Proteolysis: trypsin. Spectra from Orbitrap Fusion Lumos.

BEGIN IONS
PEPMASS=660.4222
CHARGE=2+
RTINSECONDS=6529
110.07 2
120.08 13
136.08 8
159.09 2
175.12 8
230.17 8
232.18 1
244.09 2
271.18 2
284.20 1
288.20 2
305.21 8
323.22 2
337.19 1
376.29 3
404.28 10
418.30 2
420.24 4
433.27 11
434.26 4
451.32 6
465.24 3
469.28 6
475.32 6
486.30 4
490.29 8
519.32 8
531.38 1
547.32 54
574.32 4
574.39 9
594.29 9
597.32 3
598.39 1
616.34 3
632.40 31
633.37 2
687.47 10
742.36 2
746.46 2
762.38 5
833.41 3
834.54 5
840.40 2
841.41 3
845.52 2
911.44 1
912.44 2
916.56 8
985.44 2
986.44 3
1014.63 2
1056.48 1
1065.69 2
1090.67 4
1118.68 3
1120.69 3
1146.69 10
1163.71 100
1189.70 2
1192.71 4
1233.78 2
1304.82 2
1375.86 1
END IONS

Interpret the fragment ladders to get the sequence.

Precursor m/z = 660.4222, charge = 2+, neutral mass = 1318.830 Da.

For the y series, read from the C-terminus and start from water plus a proton (19.018):
y1 175.12: +156.10 = R
y2 288.20: +113.08 = L/I
y4 486.30: +198.10 = a gap that may be P + T (this step gives no order)
y5 633.37: +147.07 = F
y6 746.46: +113.09 = L/I
y7 845.52: +99.06 = V
y8 916.56: +71.04 = A
End of the y ladder to MH+: 403.28 = V with the terminal +304.21

b series from the N-terminal end, starting value H+ (1.007):
b1 404.28: +403.27 = V with the terminal +304.21
b2 475.32: +71.04 = A
b3 574.39: +99.07 = V
b4 687.47: +113.08 = L/I
b5 834.54: +147.07 = F

Combined: (tmtpro)-VAVLF<198.10>LR. These steps give only the mass of each gap. Read L as L or I.

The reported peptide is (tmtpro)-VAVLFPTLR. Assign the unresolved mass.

The gap of 198.10 is PT, calculated 198.100.
Its calculated mass is 1318.830 Da, and the precursor gives 1318.830.

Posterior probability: 0.99
Fragment annotation:
immonium F: 120.08
y1: 175.12
y2-NH3: 271.18
internal AVL: 284.20
y2: 288.20
tag ion: 305.21
a1: 376.29
b1: 404.28
y4-NH3: 469.28
b2: 475.32
y4: 486.30
b3: 574.39
y5-NH3: 616.34
y5: 633.37
b4: 687.47
y6: 746.46
b5: 834.54
y7: 845.52
y8: 916.56
b7-H2O: 1014.63